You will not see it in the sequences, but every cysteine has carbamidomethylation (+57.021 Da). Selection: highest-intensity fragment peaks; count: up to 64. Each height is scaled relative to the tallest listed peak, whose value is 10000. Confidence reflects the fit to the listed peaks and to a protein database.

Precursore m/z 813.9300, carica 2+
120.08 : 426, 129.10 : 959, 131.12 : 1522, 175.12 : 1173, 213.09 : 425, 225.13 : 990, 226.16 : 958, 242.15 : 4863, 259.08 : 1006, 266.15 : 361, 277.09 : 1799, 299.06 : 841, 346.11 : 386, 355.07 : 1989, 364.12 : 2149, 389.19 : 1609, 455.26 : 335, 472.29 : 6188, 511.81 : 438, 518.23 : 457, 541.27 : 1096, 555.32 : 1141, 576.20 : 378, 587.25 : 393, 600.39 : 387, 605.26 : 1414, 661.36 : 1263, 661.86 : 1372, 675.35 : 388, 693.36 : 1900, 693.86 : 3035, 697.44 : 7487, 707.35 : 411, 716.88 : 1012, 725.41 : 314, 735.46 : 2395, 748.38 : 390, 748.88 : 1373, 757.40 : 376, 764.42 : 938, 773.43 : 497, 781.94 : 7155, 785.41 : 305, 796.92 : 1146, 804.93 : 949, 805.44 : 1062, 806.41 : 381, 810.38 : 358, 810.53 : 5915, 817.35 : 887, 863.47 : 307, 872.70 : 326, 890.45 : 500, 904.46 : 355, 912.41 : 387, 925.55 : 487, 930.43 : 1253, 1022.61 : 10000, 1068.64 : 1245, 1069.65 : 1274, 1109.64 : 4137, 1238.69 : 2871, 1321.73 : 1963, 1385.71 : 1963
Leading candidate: LQM[Oxidation]ESPDLPKPLSR (prob. 0.90)
Modified residues: oxidation on M3
Error: +0.5 ppm
Intensity explained: 79%
Cleavages seen: 11 of 13
Order not shown by the fragments: P11-S13
Assigned peaks: 175.12 y1; 213.09 internal PD; 225.13 b2-NH3; 226.16 internal PK; 242.15 b2; 259.08 internal M[Oxidation]E-H2O; 277.09 internal M[Oxidation]E; 346.11 internal M[Oxidation]ES-H2O; 364.12 internal M[Oxidation]ES; 389.19 b3; 455.26 y4-NH3; 472.29 y4; 511.81 y9^2; 518.23 b4; 541.27 b5-CH4SO; 555.32 y10^2; 587.25 b5-H2O; 600.39 y5; 605.26 b5; 661.36 y12-CH4SO^2; 661.86 y12-CH4SO^2 13C; 693.36 y12^2; 693.86 y12^2 13C; 697.44 y6; 748.38 y13-H2O^2; 748.88 y13-NH3^2; 757.40 y13^2; 781.94 precursor-CH4SO^2; 804.93 precursor-H2O^2; 805.44 precursor-H2O^2 13C; 810.53 y7; 817.35 b7; 925.55 y8; 930.43 b8; 1022.61 y9; 1109.64 y10; 1238.69 y11; 1385.71 y12

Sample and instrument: Sample source (organism): Homo sapiens. enzyme=trypsin. The data were collected using HCD fragmentation.